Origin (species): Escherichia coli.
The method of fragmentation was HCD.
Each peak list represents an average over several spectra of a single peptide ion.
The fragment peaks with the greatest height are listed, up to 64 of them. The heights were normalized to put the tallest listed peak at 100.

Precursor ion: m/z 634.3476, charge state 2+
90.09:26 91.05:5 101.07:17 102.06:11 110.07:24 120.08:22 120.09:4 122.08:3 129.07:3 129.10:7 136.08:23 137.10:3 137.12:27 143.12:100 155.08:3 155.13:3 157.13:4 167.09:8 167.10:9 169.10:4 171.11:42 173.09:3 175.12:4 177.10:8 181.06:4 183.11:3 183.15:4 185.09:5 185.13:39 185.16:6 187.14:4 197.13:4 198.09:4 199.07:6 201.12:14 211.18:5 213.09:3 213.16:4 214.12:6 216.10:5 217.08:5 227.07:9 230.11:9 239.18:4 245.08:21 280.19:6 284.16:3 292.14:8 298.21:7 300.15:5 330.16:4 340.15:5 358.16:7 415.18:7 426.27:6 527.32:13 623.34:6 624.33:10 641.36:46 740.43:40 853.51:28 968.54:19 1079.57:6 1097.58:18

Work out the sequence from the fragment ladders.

With m/z 634.3476 and charge 2+, the precursor has a neutral mass of 1266.681 Da.

y series, C-terminal residue first, counted from water plus a proton (19.018):
y1 185.13: +166.11 = R(+10.01)
y2 298.21: +113.08 = L/I
y3 426.27: +128.06 = Q
y4 527.32: +101.05 = T
y5 641.36: +114.04 = N
y6 740.43: +99.07 = V
y7 853.51: +113.08 = L/I
y8 968.54: +115.03 = D
y9 1097.58: +129.04 = E
Last y ion to MH+: 170.11 = a gap that fits A + V, or G + L/I (order open)

Reading the b ions from the N-terminus, with a proton (1.007) as the start:
b2 171.11: +170.10 = a gap that fits A + V, or G + L/I (order open)
b3 300.15: +129.04 = E
b4 415.18: +115.03 = D

Together the steps give [170.10]EDLVNTQLR(+10.01), with each open stretch written as its mass. Any L could be I.

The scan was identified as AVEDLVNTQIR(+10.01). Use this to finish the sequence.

- AV: calculated 170.106, observed 170.10
Calculated mass 1266.681 Da; observed 1266.681 Da.

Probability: 99%
Explained peaks: 101.07 (imm(Q)); 102.06 (imm(E)); 143.12 (a2); 171.11 (b2); 185.13 (y1); 185.16 (internal-LV-CO); 198.09 (internal-NT-H2O); 213.16 (internal-LV); 214.12 (internal-VN); 216.10 (internal-NT); 217.08 (internal-ED-CO); 227.07 (internal-ED-H2O); 230.11 (internal-TQ); 245.08 (internal-ED); 298.21 (y2); 300.15 (b3); 340.15 (internal-EDL-H2O); 358.16 (internal-EDL); 415.18 (b4); 426.27 (y3); 527.32 (y4); 623.34 (y5-H2O); 624.33 (y5-NH3); 641.36 (y5); 740.43 (y6); 853.51 (y7); 968.54 (y8); 1079.57 (y9-H2O); 1097.58 (y9)